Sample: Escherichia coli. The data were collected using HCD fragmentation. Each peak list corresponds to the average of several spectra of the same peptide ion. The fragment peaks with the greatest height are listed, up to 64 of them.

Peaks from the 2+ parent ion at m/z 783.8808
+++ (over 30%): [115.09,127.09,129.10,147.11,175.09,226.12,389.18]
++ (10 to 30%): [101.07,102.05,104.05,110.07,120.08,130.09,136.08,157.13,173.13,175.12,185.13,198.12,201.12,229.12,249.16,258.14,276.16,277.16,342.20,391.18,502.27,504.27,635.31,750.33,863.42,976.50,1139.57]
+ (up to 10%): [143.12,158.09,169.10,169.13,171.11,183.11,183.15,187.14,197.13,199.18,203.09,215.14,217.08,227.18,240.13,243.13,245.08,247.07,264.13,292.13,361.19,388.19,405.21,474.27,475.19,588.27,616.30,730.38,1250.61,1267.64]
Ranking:
* AMPQYILDMLDEK, 0.99
Molecular formula: C69H111N15O22S2
Calculated monoisotopic mass: 1565.7470 Da
Bonds covered: 11 of 12
Protein's organism: Escherichia coli
Residues whose order the peaks leave open: A1-M2
Labelled peaks:
  147.11 y1 +K
  276.16 y2 +E
  391.18 y3 +D
  504.27 y4 +L
  635.31 y5 +M
  750.33 y6 +D
  863.42 y7 +L
  976.50 y8 +I
  1139.57 y9 +Y
  1267.64 y10 +Q
  203.09 b2 +AM
  129.10 y1-H2O
  130.09 y1-NH3
  258.14 y2-H2O
  1250.61 y10-NH3
  175.09 a2
  342.20 internal-ILD
  389.18 internal-PQY
  405.21 internal-QYI
  475.19 internal-DMLD
  502.27 internal-PQYI
  730.38 internal-PQYILD
  101.07 immonium Q
  102.05 immonium E
  104.05 immonium M
  136.08 immonium Y